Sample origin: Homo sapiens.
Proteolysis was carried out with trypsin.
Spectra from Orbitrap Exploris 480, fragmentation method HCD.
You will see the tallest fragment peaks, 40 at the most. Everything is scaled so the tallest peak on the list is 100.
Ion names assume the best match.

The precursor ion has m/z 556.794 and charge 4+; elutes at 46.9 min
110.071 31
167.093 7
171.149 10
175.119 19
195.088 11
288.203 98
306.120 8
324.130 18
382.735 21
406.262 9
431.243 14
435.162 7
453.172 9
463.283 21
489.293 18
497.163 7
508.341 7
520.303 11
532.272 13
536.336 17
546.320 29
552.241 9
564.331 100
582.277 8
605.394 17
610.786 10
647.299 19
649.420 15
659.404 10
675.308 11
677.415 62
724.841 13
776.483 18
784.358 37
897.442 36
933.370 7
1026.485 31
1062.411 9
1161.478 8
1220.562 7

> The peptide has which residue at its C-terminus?
R, arginine.

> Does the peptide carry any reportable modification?
Yes (a TMTpro tag on the N-terminus).

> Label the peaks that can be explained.
110.071: Imm-H; 167.093: internal GH-CO; 175.119: y1; 195.088: internal GH; 288.203: y2; 306.120: internal EGH-H2O; 324.130: internal EGH; 406.262: b1; 453.172: internal EGHE; 463.283: b2; 497.163: internal HDED; 532.272: y4; 536.336: a3; 546.320: b3-H2O; 564.331: b3; 582.277: y9++; 610.786: y10++; 647.299: y5; 649.420: a4; 659.404: b4-H2O; 675.308: y11++; 677.415: b4; 724.841: y12++; 776.483: b5; 784.358: y6; 897.442: y7; 1026.485: y8; 1220.562: y10

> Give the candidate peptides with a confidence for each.
(tmtpro)-TGTIVVEGHELHDEDIR [99%]

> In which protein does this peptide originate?
Isoleucine--tRNA ligase, cytoplasmic (IARS1, P41252), residues 930 to 946.